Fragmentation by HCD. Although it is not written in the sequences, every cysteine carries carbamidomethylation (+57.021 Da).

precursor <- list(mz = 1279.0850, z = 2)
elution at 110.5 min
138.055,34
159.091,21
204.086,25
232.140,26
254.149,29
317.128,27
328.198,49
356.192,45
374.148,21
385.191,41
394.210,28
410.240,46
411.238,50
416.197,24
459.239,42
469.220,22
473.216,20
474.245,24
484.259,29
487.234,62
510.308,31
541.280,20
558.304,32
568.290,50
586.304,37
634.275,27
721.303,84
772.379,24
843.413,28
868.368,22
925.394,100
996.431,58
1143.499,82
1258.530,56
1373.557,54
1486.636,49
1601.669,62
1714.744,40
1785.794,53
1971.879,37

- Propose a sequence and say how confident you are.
  GLGGAMVWALDLDDFAGFSCNQGR
How sure: secure, 99%
Lower-ranked matches: -

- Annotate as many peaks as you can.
  159.09 imm. W | 232.14 y2 | 317.13 int GGAM | 328.20 a5 | 356.19 b5 | 459.24 a6 | 469.22 b6-H2O | 474.25 y4 | 487.23 b6 | 558.30 a7 | 568.29 b7-H2O | 586.30 b7 | 634.28 y5 | 721.30 y6 | 772.38 b8 | 843.41 b9 | 868.37 y7 | 925.39 y8 | 996.43 y9 | 1143.50 y10 | 1258.53 y11 | 1373.56 y12 | 1486.64 y13 | 1601.67 y14 | 1714.74 y15 | 1785.79 y16 | 1971.88 y17

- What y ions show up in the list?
  y2, y4, y5, y6, y7, y8, y9, y10, y11, y12, y13, y14, y15, y16 and y17.

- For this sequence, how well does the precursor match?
  The calculated m/z equals 1279.0836; accordingly, the error equals +1.1 ppm.

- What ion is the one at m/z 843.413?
  m/z 843.413 is labelled b9, which refers to the first 9 residues (GLGGAMVWA), charge 1+.

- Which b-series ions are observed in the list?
  b5, b6, b7, b8 and b9.